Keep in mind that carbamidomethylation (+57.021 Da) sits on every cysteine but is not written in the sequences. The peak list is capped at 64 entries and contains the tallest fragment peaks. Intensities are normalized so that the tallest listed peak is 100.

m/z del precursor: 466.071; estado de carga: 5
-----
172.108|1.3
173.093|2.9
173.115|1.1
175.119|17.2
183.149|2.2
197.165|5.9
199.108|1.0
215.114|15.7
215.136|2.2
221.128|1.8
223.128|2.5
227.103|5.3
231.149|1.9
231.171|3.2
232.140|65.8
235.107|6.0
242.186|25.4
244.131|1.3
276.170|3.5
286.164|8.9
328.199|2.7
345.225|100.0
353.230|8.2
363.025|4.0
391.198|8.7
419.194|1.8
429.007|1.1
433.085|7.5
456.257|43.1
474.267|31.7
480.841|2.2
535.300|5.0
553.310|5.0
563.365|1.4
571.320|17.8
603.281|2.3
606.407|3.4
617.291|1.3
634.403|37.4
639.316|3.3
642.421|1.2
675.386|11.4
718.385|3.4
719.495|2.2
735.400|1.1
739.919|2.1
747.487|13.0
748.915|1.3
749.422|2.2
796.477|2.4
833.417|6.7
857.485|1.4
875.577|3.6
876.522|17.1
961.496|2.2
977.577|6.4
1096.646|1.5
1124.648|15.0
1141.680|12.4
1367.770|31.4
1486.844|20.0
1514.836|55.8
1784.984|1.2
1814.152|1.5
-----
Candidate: IKPVRPLAIETFKDFPEIGR
Assignment confidence: confident, 99%
Also possible: none
Elemental formula: C109H176N28O28 | Calculated mass: 2325.3209 Da | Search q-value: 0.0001 | Source protein: Elongation factor 1-alpha (ef1a, A0A060HQ54) | Residues: 391-410 | Organism: Nitrososphaera viennensis
Matched peaks: 345.225 = y3, 232.140 = y2, 456.257 = y4-H2O, 634.403 = internal PVRPLA, 474.267 = y4, 242.186 = b2, 571.320 = y5, 175.119 = y1, 215.114 = y2-NH3, 286.164 = y5++, 391.198 = internal FKD, 353.230 = internal PVR, 833.417 = y7, 227.103 = internal PE, 553.310 = y5-H2O, 875.577 = b8, 276.170 = internal FK, 718.385 = y6, 328.199 = y3-NH3, 563.365 = internal PVRPL, 244.131 = internal KD, 173.115 = y3++, 199.108 = internal PE-CO

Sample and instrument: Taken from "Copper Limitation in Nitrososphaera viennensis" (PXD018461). Sample from Nitrososphaera viennensis EN76. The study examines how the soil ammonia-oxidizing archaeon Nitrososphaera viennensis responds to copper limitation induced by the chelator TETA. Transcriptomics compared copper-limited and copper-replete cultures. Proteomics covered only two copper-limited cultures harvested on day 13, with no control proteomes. Biomass filtered, bead-beating lysis, TRIzol protein extraction, methanol/acetone wash, in-solution Lys-C/trypsin digestion, desalting; 0.5 µg peptides on EASY-Spray C18, label-free DDA HCD on Q Exactive Plus. Sample conditions: strain: EN76; material: cells; treatment: copper limitation (TETA chelator); time: 13 days; extract: TRIzol protein extract. The proteins had been digested by trypsin. Source instrument: Q Exactive Plus. The software merged each recognised isotope cluster into one peak at charge 1.